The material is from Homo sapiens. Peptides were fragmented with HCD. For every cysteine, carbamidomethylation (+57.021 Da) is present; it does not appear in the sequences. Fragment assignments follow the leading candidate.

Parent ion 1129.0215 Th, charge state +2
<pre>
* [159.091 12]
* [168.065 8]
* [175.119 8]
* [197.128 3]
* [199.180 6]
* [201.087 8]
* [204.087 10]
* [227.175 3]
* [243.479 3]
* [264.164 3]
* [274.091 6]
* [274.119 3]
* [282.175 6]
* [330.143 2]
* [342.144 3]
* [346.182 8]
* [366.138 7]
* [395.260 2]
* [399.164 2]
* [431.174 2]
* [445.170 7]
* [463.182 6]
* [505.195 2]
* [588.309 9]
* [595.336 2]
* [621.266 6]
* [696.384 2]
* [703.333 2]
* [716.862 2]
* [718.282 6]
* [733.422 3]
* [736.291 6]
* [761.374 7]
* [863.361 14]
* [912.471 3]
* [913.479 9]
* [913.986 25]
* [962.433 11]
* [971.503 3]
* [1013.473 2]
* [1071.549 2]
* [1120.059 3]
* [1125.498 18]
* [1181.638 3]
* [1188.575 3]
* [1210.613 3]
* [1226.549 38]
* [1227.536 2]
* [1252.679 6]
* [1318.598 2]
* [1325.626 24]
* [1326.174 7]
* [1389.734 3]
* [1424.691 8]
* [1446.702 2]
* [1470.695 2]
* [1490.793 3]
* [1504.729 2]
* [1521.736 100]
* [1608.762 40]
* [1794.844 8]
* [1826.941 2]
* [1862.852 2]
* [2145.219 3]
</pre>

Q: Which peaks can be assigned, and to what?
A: 175.119 -> y1; 346.182 -> y3; 588.309 -> y5; 703.333 -> y6; 863.361 -> y7; 962.433 -> y8; 1125.498 -> y9; 1226.549 -> y10; 1325.626 -> y11; 1424.691 -> y12; 1521.736 -> y13; 761.374 -> y13(2+); 1608.762 -> y14; 1794.844 -> y15; 201.087 -> b2; 463.182 -> b4; 736.291 -> b6; 330.143 -> b3-H2O; 445.170 -> b4-H2O; 718.282 -> b6-H2O; 1013.473 -> b9-H2O; 197.128 -> int. PV; 274.119 -> int. WS; 159.091 -> imm W

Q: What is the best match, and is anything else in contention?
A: EAFDWSPVVTYVCDLEGNR (confidence 99%)